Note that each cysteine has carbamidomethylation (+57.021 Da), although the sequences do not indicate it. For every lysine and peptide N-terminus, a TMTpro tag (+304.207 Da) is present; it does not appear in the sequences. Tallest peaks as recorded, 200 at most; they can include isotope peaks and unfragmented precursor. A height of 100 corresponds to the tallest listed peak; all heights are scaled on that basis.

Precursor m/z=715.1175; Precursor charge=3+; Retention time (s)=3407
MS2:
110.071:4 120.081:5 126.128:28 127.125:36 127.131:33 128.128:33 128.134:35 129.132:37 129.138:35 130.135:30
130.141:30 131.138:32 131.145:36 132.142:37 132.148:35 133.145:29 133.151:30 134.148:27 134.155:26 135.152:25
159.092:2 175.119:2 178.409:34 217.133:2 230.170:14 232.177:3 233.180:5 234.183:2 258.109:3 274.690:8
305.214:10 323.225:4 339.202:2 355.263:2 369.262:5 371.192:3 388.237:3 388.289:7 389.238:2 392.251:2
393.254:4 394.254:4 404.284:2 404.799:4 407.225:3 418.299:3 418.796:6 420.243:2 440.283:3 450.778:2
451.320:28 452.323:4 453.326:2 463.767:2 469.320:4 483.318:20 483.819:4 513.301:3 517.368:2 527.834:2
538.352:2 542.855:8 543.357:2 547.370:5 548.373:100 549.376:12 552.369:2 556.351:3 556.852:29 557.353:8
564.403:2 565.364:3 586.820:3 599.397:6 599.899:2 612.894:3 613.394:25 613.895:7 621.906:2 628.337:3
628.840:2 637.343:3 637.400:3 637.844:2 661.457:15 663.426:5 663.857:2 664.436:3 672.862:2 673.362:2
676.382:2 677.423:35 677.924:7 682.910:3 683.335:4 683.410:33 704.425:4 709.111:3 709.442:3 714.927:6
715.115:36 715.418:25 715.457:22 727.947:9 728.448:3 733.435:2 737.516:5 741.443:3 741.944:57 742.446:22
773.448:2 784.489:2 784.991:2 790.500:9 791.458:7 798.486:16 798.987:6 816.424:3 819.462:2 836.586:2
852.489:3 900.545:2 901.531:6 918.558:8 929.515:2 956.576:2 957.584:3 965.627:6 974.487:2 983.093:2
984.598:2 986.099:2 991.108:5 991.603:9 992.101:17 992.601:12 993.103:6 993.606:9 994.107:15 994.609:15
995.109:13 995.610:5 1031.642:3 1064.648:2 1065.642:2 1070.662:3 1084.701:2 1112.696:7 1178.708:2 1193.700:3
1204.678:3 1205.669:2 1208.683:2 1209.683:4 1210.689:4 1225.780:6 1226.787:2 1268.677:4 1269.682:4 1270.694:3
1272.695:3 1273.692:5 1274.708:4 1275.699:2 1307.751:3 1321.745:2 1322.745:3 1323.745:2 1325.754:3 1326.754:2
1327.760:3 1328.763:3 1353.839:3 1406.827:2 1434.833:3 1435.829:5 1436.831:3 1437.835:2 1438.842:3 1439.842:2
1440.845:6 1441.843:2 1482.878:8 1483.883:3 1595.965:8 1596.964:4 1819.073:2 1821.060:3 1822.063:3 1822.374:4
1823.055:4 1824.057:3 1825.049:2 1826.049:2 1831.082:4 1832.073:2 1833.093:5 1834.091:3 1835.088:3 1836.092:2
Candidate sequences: {"KVEFIQELPK": 0.99}
PTMs: only the fixed ones
Monoisotopic mass: 2142.3234 Da
Precursor error: +3.4 ppm
Explained intensity: 66%
Backbone bonds with an ion: 9 of 9
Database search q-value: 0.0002
Protein: Acyl-coenzyme A synthetase ACSM3, mitochondrial (ACSM3, Q53FZ2)
Protein positions: 558-567
Assignments:
451.320  y1
548.373  y2
274.690  y2^2
661.457  y3
790.500  y4
918.558  y5
1031.642  y6
1178.708  y7
1307.751  y8
1406.827  y9
737.516  b1
369.262  b1^2
836.586  b2
418.796  b2^2
965.627  b3
483.318  b3^2
1112.696  b4
556.852  b4^2
1225.780  b5
613.394  b5^2
1353.839  b6
677.423  b6^2
1482.878  b7
741.944  b7^2
1595.965  b8
798.486  b8^2
900.545  y5-H2O
901.531  y5-NH3
450.778  y5-H2O^2
733.435  b7-NH3^2
1084.701  a4
709.111  precursor-H2O^3
715.115  precursor^3
258.109  int. QE
371.192  int. IQE
120.081  imm(F)
305.214  cleaved tag
126.128  tag reporter
127.125  tag reporter
127.131  tag reporter
128.128  tag reporter
128.134  tag reporter
129.132  tag reporter
129.138  tag reporter
130.135  tag reporter
130.141  tag reporter
131.138  tag reporter
131.145  tag reporter
132.142  tag reporter
132.148  tag reporter
133.145  tag reporter
133.151  tag reporter
134.148  tag reporter
134.155  tag reporter
135.152  tag reporter
452.323  y1 13C
453.326  y1 13C2
483.819  b3^2 13C
549.376  y2 13C
557.353  b4^2 13C
613.895  b5^2 13C
677.924  b6^2 13C
709.442  precursor-H2O^3 13C
742.446  b7^2 13C
798.987  b8^2 13C
1226.787  b5 13C
1483.883  b7 13C
1596.964  b8 13C

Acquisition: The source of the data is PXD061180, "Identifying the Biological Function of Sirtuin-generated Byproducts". Derived from Homo sapiens. Enzymatic digestion was performed using trypsin. Spectra were recorded on Orbitrap Fusion Lumos using HCD fragmentation.